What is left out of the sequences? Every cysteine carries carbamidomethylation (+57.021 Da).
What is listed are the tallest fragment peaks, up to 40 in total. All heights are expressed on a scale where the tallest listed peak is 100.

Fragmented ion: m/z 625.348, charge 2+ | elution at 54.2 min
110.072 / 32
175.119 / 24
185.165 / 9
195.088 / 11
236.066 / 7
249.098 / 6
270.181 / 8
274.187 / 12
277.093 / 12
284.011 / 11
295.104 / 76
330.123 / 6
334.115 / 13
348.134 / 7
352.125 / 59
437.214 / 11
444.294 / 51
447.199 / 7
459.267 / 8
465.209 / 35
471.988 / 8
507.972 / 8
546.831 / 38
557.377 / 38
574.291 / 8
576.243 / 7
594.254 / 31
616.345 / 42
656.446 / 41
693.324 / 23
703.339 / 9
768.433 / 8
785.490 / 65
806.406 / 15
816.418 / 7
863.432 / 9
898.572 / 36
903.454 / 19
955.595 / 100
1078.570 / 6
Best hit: [Acetyl]-DHGLEVLGLVR
How sure: high
Chemical formula: C55H92N16O17
Explained intensity: 86%
Cleavages seen: 10 of 10
Precursor neutral mass: 1248.681 Da
Marked peaks:
110.072	imm. H
175.119	y1
195.088	HG internal
270.181	VLG internal
274.187	y2
277.093	b2-H2O
295.104	b2
334.115	b3-H2O
352.125	b3
437.214	a4
444.294	y4
447.199	b4-H2O
465.209	b4
546.831	y10²⁺
557.377	y5
576.243	b5-H2O
594.254	b5
616.345	prec-H2O²⁺
656.446	y6
693.324	b6
785.490	y7
806.406	b7
863.432	b8
898.572	y8
955.595	y9

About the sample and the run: The analysed material came from Homo sapiens. The digest was prepared with trypsin. Fragmented by HCD.